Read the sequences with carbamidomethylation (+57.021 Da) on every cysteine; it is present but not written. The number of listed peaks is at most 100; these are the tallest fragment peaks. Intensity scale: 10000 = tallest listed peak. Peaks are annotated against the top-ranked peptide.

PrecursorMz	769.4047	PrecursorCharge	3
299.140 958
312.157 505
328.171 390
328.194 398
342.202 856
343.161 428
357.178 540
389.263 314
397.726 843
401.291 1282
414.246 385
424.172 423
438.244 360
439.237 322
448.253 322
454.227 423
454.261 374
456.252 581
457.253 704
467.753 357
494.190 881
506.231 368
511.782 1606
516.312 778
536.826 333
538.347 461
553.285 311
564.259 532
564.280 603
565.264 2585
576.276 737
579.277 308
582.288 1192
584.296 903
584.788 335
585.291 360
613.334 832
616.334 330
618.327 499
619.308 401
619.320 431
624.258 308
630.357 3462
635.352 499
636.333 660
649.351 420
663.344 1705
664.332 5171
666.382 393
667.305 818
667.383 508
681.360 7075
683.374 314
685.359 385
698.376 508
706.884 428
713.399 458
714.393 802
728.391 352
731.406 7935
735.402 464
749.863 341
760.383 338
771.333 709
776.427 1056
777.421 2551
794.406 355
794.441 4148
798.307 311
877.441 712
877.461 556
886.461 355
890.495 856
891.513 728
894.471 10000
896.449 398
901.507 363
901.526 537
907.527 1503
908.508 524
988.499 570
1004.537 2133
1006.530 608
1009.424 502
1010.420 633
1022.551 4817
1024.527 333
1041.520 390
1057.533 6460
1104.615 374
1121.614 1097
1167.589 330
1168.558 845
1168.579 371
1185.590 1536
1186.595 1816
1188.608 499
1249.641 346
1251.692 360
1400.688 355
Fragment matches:
mz,ion
894.471,y7
731.406,y6
681.360,b6
1057.533,y8
664.332,b6-NH3
1022.551,b9
794.441,b7
630.357,y5
565.264,b5-NH3
777.421,b7-NH3
1004.537,b9-H2O
1186.595,y9 13C
663.344,b6-H2O
1185.590,y9
907.527,b8
401.291,y3
582.288,b5
1121.614,b10
776.427,b7-H2O
584.296,y9-H2O++
494.190,YTND internal
342.202,LLD internal
890.495,b8-NH3
1168.558,y9-NH3
613.334,y5-NH3
516.312,y4
877.441,y7-NH3
564.280,b5-H2O
357.178,IEN internal
713.399,y6-H2O
343.161,ENV internal
454.227,PIEN internal
666.382,PIENVL internal
585.291,y9-NH3++ 13C
584.788,y9-NH3++
1167.589,y9-H2O
Candidates, best first:
* QPIENVLLDVQYYTNDIIR [very strong, 99%]
Calculated mass: 2305.1954 Da; Error: -1.4 ppm; Bond coverage: 12 of 18; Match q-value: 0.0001; Precursor neutral mass: 2305.192 Da; Order not fixed by the main ion series: Q1-N5, I17-R19

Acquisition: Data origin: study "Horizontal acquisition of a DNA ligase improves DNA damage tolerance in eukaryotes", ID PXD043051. Organism: Adineta vaga. Sample conditions: material: whole animal soluble protein extract. The protease used was trypsin. The peptides were measured on timsTOF Pro.